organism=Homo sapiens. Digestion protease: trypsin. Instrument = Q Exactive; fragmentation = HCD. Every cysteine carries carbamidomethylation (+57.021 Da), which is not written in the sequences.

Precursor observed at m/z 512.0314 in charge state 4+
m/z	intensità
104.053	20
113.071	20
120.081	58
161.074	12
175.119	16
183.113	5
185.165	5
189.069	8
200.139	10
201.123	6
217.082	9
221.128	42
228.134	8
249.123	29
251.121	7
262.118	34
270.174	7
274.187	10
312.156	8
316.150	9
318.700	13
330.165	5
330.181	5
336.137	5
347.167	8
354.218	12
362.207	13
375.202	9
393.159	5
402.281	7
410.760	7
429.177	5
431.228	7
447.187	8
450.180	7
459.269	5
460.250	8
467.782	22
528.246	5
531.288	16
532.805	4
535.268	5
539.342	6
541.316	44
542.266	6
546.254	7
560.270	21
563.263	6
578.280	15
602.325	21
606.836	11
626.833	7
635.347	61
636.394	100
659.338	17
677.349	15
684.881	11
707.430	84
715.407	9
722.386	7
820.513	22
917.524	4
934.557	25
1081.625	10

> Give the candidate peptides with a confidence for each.
  TFLSEVVGMFNIAPHKVR | confident, 99%

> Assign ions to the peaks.
y1: 175.119
y2: 274.187
y3: 402.281
y4: 539.342
y4^2+: 270.174
y5: 636.394
y5^2+: 318.700
y6: 707.430
y6^2+: 354.218
y7: 820.513
y7^2+: 410.760
y8: 934.557
y8^2+: 467.782
y9: 1081.625
y9^2+: 541.316
y10^2+: 606.836
y11^2+: 635.347
y12^2+: 684.881
b2: 249.123
b3: 362.207
b5: 578.280
b6: 677.349
y8-17: 917.524
y8-17^2+: 459.269
y9-17^2+: 532.805
y11-17^2+: 626.833
b4-18: 431.228
b5-18: 560.270
b6-18: 659.338
a2: 221.128
internal GM-28: 161.074
internal LS-18: 183.113
internal GM: 189.069
internal NI-28: 200.139
internal LS: 201.123
internal SE: 217.082
internal NI: 228.134
internal FN: 262.118
internal LSE-18: 312.156
internal SEV: 316.150
internal LSE: 330.165
internal GMF: 336.137
internal FNI: 375.202
internal MFN: 393.159
internal GMFN: 450.180
immonium M: 104.053
immonium F: 120.081

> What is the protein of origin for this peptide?
Collagen alpha-6(VI) chain (COL6A6, A6NMZ7), residues 457 to 474.

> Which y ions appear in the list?
y1, y2, y3, y4, y5, y6, y7, y8, y9, y10, y11 and y12.